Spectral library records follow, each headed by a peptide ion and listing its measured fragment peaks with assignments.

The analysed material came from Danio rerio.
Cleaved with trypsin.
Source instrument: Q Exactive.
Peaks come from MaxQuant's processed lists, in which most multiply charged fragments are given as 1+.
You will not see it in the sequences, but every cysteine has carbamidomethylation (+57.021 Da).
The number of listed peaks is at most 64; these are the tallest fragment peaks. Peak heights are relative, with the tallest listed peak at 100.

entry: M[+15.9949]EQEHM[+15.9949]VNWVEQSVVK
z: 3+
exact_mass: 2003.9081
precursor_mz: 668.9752
mz: [101.071,102.055,110.072,120.081,129.102,130.065,130.086,136.076,143.118,147.113,157.097,157.133,159.092,167.081,172.071,172.115,185.092,185.128,193.097,200.103,217.137,221.091,228.134,240.098,241.083,243.134,245.132,246.181,249.090,258.108,267.030,277.085,284.057,297.119,408.186,445.180,560.338,609.236,689.382,725.371,736.327,754.282,785.426,788.450,818.278,849.412,854.430,867.405,882.465,917.348,953.479,958.513,958.522,967.395,974.537,978.443,1029.531,1031.390,1031.399,1037.508,1088.555,1091.533,1124.529,1221.590]
intensity: [32.0,18.9,29.6,38.6,89.3,39.1,42.5,77.3,12.0,99.3,13.0,25.0,94.6,12.8,16.6,13.3,20.6,28.5,42.2,11.8,70.8,19.0,12.6,11.7,11.8,14.7,32.9,34.6,23.0,13.0,18.4,15.1,30.1,29.2,18.6,11.9,14.6,15.7,100.0,18.7,14.7,33.8,36.2,68.0,29.5,16.4,24.0,17.7,19.1,22.4,13.6,18.9,34.6,22.0,23.2,12.6,15.0,22.8,18.7,22.9,19.0,19.4,16.0,23.8]
label: ["immonium Q","immonium E","immonium H",null,"y1-H2O",null,"y1-NH3",null,null,"y1",null,null,"immonium W",null,null,null,null,null,null,null,null,null,null,null,null,null,null,"y2","a2",null,null,"b2",null,null,null,null,"y5","b9++","y6",null,null,"b6-CH4SO",null,"y7","b6",null,null,null,null,"b7",null,null,null,"b8-CH4SO","y8",null,null,"b8",null,null,null,null,null,null]
Reliability: almost certain, 99%

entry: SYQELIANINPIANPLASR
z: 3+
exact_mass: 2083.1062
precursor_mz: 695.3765
mz: [101.071,102.055,110.072,120.081,129.066,129.102,130.086,136.076,147.113,159.091,171.149,173.128,175.119,180.062,183.149,185.164,186.086,199.144,199.180,200.139,201.123,207.113,211.144,215.139,223.107,228.135,235.107,243.094,243.134,251.103,258.107,282.180,299.171,300.117,371.192,379.161,418.241,487.214,490.190,508.204,527.297,533.268,543.325,621.284,634.282,657.365,719.344,721.310,728.404,734.370,747.367,805.404,806.377,841.481,850.367,860.445,868.381,893.408,938.539,981.460,992.479,1052.594,1094.531,1105.555]
intensity: [16.0,4.7,3.7,41.7,3.4,5.3,3.8,28.2,4.8,9.7,4.7,5.1,10.1,3.1,14.1,8.4,9.7,5.3,3.6,5.9,6.3,13.4,7.4,3.3,29.9,8.0,8.8,7.9,3.6,7.5,10.0,4.7,5.6,10.2,3.2,4.6,22.6,5.6,3.3,9.2,4.3,11.9,19.0,8.1,9.4,16.3,16.9,5.3,40.9,4.9,12.0,5.3,21.4,8.6,3.5,6.9,6.3,58.2,100.0,4.8,23.7,17.5,3.6,14.0]
label: ["immonium Q","immonium E",null,null,null,null,null,"immonium Y",null,null,null,null,"y1",null,null,null,null,null,null,null,null,null,null,null,"a2",null,null,null,null,"b2",null,"internal-PIA","internal-IAN",null,"internal-QEL","b3",null,null,"b4-H2O","b4",null,null,"y5","b5",null,"y6",null,null,"y7","b6",null,"b7",null,"y8",null,null,null,null,"y9",null,null,"y10",null,null]
Reliability: almost certain, 99%

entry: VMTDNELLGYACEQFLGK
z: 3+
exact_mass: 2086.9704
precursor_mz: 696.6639
mz: [101.071,102.055,104.053,110.072,120.081,129.102,130.065,130.086,133.043,136.076,143.118,147.113,155.118,159.077,159.092,175.119,185.092,186.124,187.108,193.097,199.180,201.123,203.121,204.135,207.113,215.139,221.092,227.175,229.117,231.115,232.075,233.165,235.108,244.093,289.161,317.218,357.176,381.151,418.140,441.211,464.288,473.285,588.308,592.341,690.270,701.387,721.391,722.379,751.318,785.348,786.319,803.352,833.387,864.400,881.417,920.409,945.458,952.460,973.458,1033.495,1115.510,1172.534,1223.562,1389.673]
intensity: [6.4,11.4,8.3,8.5,49.7,17.8,6.7,8.6,5.3,100.0,4.0,16.2,12.0,5.2,10.7,12.6,3.8,4.9,3.8,17.2,5.0,10.7,16.8,25.7,4.3,6.7,6.2,4.3,7.1,6.1,4.1,5.3,4.2,4.7,5.6,8.0,3.9,6.7,7.5,5.9,9.9,9.5,12.1,5.1,8.2,5.7,6.9,5.6,11.9,5.3,5.7,3.7,4.8,9.6,26.7,4.5,11.8,22.4,4.7,4.1,4.0,10.2,4.8,4.0]
label: ["immonium Q","immonium E","immonium M",null,"immonium F","y1-H2O",null,"y1-NH3","immonium C(cam)","immonium Y",null,"y1",null,null,null,null,null,"y2-H2O","y2-NH3","internal-GY-CO","internal-LL-CO",null,"a2","y2","internal-YA-CO",null,"internal-GY","internal-LL",null,"b2","internal-AC",null,"internal-YA","internal-NE",null,"y3","internal-NEL",null,"internal-CEQ","y7++","y4",null,null,"y5","b6",null,"y6",null,null,"b7-H2O","b7-NH3","b7",null,"y7-NH3","y7",null,null,"y8","b9",null,"y9","y10",null,null]
Reliability: almost certain, 99%